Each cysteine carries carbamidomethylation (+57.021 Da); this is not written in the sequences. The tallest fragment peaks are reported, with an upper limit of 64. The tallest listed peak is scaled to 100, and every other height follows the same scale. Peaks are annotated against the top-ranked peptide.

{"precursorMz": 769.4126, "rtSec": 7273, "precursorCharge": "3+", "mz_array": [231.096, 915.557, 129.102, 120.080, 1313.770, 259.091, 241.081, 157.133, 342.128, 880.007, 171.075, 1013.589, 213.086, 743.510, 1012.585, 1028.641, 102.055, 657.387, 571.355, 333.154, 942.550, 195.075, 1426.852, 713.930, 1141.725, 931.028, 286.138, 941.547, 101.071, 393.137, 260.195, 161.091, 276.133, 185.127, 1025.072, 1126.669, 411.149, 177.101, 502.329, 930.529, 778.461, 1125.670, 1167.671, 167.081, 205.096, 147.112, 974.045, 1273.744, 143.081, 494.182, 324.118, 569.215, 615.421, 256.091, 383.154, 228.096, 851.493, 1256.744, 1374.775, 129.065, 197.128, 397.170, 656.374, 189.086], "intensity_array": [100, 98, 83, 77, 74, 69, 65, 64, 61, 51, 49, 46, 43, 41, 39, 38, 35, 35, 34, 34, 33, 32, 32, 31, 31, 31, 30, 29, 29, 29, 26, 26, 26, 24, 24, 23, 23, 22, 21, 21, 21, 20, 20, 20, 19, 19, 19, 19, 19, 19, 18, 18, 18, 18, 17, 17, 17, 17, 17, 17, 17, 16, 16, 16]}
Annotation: 231.10 (a2+); 915.56 (y8+); 129.10 (y1-H2O+); 120.08 (imm. F); 1313.77 (y12+); 259.09 (b2+); 241.08 (b2-H2O+); 342.13 (b3-H2O+); 880.01 (y16++); 171.08 (internal TS-H2O); 743.51 (y6+); 1028.64 (y9+); 102.06 (a1+); 657.39 (y12++); 333.15 (internal GFQ); 1426.85 (y13+); 713.93 (y13++); 1141.73 (y10+); 931.03 (y17++ isotope); 286.14 (internal LGD); 101.07 (imm. Q); 260.20 (y2+); 161.09 (internal TS-CO); 276.13 (internal FQ); 177.10 (internal GF-CO); 502.33 (y4+); 930.53 (y17++); 205.10 (internal GF); 147.11 (y1+); 974.05 (y18++); 615.42 (y5+); 851.49 (y15++); 1256.74 (y11+); 189.09 (internal TS)
Sequence: EETSTGFQLGDLIGDKLNKLK
Match confidence: 99%
Modifications: none

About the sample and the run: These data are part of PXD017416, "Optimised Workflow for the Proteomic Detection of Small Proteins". The sample derives from Bacillus subtilis subsp. subtilis str. 168. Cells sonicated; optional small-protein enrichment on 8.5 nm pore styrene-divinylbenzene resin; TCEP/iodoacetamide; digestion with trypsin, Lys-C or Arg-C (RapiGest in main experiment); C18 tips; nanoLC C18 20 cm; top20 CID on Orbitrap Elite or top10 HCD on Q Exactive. Conditions of this sample: strain: 168 trp+; material: cells (intracellular proteins); extract: Lys-C digest; method: Q Exactive, HCD. Cleavage enzyme: trypsin. Fragmentation | HCD.